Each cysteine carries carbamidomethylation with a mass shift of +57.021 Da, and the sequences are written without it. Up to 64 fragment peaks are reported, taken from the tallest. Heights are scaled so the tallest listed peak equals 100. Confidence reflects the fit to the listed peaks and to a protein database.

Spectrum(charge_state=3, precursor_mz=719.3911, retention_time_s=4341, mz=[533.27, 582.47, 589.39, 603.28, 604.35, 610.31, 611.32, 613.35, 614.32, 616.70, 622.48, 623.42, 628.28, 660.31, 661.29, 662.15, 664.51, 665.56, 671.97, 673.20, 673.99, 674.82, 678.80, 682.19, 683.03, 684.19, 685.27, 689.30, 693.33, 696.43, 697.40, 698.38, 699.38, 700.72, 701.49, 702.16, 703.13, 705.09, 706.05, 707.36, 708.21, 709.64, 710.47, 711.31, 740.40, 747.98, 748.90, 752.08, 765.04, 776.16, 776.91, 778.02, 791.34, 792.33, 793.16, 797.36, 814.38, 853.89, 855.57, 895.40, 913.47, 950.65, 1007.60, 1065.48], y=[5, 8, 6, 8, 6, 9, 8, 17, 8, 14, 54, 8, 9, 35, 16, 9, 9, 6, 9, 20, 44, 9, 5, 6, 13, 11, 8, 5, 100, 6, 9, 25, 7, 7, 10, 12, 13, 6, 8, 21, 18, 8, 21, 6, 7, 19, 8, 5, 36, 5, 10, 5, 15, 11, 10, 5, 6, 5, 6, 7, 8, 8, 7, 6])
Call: AENITVVSVPGSFEIPVAAQK
Reliability: fairly confident
Molecular formula: C97H158N24O31
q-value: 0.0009
Neutral mass: 2155.151 Da
Ion assignments: 613.35 [y6], 855.57 [y8 +EI], 622.48 [y12²⁺], 671.97 [y13²⁺ +V], 765.04 [y15²⁺ +VS], 628.28 [b6], 913.47 [b9 +VSV], 610.31 [b6-H2O], 710.47 [b7-NH3], 797.36 [b8-NH3], 614.32 [y6+i], 711.31 [b7-NH3+i]

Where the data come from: Cleavage enzyme: trypsin. The data were collected using CID fragmentation. Expect fragment mass errors of up to 0.5 m/z.